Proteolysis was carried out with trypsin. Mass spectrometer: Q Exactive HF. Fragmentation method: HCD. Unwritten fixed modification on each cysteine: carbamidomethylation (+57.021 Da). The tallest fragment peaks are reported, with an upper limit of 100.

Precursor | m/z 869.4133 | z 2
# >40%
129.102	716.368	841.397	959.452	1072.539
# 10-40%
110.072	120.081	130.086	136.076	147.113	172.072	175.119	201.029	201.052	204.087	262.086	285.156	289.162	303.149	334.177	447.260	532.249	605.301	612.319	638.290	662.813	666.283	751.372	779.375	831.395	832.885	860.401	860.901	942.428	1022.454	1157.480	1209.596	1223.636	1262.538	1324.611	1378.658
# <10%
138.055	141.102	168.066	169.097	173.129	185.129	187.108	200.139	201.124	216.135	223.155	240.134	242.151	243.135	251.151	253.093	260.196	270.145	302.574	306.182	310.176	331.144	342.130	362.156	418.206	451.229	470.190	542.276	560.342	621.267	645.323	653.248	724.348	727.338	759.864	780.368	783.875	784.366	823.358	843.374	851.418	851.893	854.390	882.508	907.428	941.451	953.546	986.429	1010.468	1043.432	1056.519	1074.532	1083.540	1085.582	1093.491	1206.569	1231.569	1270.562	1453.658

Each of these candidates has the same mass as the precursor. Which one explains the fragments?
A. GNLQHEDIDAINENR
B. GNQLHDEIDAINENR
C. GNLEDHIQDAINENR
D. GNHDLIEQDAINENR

Choice C, GNLEDHIQDAINENR.

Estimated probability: 0.99
Peak labels:
959.452 → y8
716.368 → y6
1072.539 → y9
666.283 → b6
175.119 → y1
831.395 → y7
779.375 → b7
860.901 → prec-NH3²⁺
638.290 → a6
172.072 → b2
110.072 → imm. H
289.162 → y2
605.301 → y10²⁺
860.401 → prec-H2O²⁺
1209.596 → y10
532.249 → y4
662.813 → y11²⁺
751.372 → a7
1022.454 → b9
1324.611 → y11
285.156 → b3
942.428 → y8-NH3
1093.491 → b10
783.875 → y13²⁺
907.428 → b8
251.151 → HI internal
223.155 → HI-CO internal
253.093 → DH internal
185.129 → AI internal
418.206 → y3
243.135 → LE internal
727.338 → y12²⁺
1206.569 → b11
1453.658 → y12
941.451 → y8-H2O
242.151 → IQ internal